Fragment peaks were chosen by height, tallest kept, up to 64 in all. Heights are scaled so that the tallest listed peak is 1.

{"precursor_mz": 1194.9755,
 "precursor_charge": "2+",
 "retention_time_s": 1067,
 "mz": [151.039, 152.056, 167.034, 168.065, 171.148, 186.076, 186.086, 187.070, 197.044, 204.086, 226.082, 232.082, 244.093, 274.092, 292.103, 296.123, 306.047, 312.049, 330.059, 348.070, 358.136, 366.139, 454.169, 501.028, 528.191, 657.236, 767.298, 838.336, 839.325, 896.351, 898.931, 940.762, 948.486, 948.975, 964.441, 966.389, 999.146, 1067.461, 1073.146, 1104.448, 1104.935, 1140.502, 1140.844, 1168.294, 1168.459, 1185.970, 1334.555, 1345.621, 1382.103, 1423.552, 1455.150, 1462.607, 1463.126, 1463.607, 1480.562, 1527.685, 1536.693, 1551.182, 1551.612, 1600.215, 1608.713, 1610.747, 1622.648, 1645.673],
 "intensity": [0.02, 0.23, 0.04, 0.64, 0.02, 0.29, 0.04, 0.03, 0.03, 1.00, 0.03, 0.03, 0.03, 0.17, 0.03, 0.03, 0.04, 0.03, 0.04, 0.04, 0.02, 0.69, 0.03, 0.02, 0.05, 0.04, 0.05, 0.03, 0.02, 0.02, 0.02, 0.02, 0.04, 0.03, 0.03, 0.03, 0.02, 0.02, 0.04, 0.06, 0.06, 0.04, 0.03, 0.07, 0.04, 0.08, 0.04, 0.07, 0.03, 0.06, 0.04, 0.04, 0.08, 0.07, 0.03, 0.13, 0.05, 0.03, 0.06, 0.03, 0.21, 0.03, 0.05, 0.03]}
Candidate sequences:
  TDNAGDQHGGGGGGGGGAGAAGGGGGGENY, probability 0.90
Modified residues: none
Bonds covered: 8 of 29
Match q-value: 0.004
Residues the ladder does not order: T1-H8, G10-A18, G22-E28
Peak annotations:
296.123  y2
767.298  y9
838.336  y10
966.389  y12
839.325  b8
896.351  b9
1423.552  b18
1480.562  b19
1551.612  b20
1622.648  b21
1104.448  b29(2+)
1185.970  precursor-H2O(2+)

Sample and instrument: Peptides were generated by digestion with trypsin. For these spectra the fragmentation method was HCD.